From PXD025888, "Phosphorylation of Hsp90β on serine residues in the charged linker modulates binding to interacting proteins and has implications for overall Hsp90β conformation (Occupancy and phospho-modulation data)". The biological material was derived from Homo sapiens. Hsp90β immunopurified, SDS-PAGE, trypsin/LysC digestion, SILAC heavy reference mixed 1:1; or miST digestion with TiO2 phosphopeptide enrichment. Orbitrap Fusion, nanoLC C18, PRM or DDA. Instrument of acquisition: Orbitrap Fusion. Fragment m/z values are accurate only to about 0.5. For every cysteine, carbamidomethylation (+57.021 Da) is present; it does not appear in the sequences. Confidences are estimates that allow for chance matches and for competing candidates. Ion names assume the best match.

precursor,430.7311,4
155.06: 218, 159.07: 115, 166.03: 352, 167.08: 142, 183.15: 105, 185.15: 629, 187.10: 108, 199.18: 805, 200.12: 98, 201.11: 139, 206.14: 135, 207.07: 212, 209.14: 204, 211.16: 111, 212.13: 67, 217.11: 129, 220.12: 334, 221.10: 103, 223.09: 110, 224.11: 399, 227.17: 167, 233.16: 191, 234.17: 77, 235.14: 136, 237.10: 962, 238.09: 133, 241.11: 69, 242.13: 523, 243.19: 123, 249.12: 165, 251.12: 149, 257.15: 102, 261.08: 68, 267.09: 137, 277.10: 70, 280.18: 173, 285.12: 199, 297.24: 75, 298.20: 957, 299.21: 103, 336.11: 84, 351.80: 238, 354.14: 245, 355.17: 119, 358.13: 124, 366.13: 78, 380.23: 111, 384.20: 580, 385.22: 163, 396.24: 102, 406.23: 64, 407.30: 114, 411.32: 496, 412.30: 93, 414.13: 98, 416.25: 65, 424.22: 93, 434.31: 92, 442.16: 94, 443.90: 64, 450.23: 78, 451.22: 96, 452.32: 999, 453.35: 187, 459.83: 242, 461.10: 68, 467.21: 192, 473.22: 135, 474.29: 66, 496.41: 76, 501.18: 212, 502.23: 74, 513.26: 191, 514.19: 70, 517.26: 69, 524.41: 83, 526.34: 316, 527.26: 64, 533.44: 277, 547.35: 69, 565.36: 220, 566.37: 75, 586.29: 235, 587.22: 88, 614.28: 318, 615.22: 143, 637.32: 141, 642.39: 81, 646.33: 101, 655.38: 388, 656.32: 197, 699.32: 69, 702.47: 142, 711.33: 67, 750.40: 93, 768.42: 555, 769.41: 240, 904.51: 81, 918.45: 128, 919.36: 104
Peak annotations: y1 185.15 | a2 209.14 | b2 237.10 | b4^2 257.15 | y2-18 280.18 | y2 298.20 | b3-18 366.13 | b3 384.20 | b3 iso1 385.22 | y3 411.32 | y3 iso1 412.30 | y7-18^2 443.90 | y8^2 496.41 | b4 513.26 | b4 iso1 514.19 | y4 526.34 | y4 iso1 527.26 | b9^2 533.44 | y5-18 637.32 | b5 642.39 | y5 655.38 | y5 iso1 656.32 | b6-18 711.33 | y6-18 750.40 | y6 768.42 | y6 iso1 769.41 | y7 904.51
Leading candidate: VHFEESSK(+8)LEDLLR(+10)
Posterior probability: 99%
Elemental formula: C63[13C]12H120N14[15N]6O25
Error: -0.3 ppm
Share of listed intensity explained: 38%